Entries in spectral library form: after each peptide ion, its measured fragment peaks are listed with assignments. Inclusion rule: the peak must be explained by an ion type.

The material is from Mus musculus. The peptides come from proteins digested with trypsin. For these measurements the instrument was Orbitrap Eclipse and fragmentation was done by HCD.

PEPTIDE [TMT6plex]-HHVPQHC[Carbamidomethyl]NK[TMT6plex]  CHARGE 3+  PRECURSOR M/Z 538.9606
1. 110.0712[915] "immonium H"
2. 198.1234[67] "PQ-CO internal"
3. 209.1395[83] "HV-CO internal"
4. 226.1182[141] "PQ internal"
5. 230.1699[999] "intact tag"
6. 237.1342[65] "HV internal"
7. 252.6474[132] "b2++"
8. 298.0966[68] "HC[Carbamidomethyl] internal"
9. 302.1816[64] "b3++"
10. 339.2339[203] "a1"
11. 363.1771[88] "PQH internal"
12. 367.2288[879] "b1"
13. 376.2753[247] "y1"
14. 394.2073[213] "y4++"
15. 449.7278[42] "y5-NH3++"
16. 473.2916[59] "y2-NH3"
17. 476.2927[239] "a2"
18. 490.3181[340] "y2"
19. 504.2874[896] "b2"
20. 506.7629[63] "y6++"
21. 575.3605[127] "a3"
22. 603.3555[461] "b3"
23. 633.3226[42] "y3-NH3"
24. 650.3483[628] "y3"
25. 787.4069[177] "y4"
26. 828.4668[61] "b5"
27. 1012.5170[80] "y6"
28. 1013.5206[100] "y6 isotope"
Estimated confidence: confident, 99%

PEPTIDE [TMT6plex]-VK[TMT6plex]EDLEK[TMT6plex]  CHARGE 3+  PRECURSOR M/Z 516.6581
1. 230.1699[999] "intact tag"
2. 301.2436[89] "a1"
3. 329.2383[105] "b1"
4. 376.2755[327] "y1"
5. 408.2727[42] "b3++"
6. 465.7862[222] "b4++"
7. 487.3065[34] "y2-H2O"
8. 505.3176[79] "y2"
9. 586.8508[35] "b6++"
10. 610.3682[63] "y6++"
11. 618.4020[132] "y3"
12. 733.4288[52] "y4"
13. 862.4698[38] "y5"
Estimated confidence: confident, 99%

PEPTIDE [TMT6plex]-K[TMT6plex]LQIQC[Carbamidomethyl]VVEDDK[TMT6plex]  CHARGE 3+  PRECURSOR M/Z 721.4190
1. 230.1700[999] "intact tag"
2. 242.1497[54] "LQ internal"
3. 294.2175[114] "b1++"
4. 350.7596[129] "b2++"
5. 376.2755[710] "y1"
6. 414.7888[748] "b3++"
7. 471.3309[180] "b4++"
8. 491.3023[317] "y2"
9. 535.3600[384] "b5++"
10. 559.4330[49] "a1"
11. 587.4277[173] "b1"
12. 606.3292[232] "y3"
13. 615.3754[274] "b6++"
14. 664.9102[81] "b7++"
15. 700.5117[93] "b2"
16. 717.3612[53] "y4-H2O"
17. 735.3714[316] "y4"
18. 800.5746[51] "a3"
19. 828.5702[245] "b3"
20. 834.4399[327] "y5"
21. 913.6590[51] "a4"
22. 933.5082[103] "y6"
23. 941.6534[75] "b4"
24. 1069.7125[89] "b5"
25. 1093.5381[92] "y7"
Estimated confidence: confident, 99%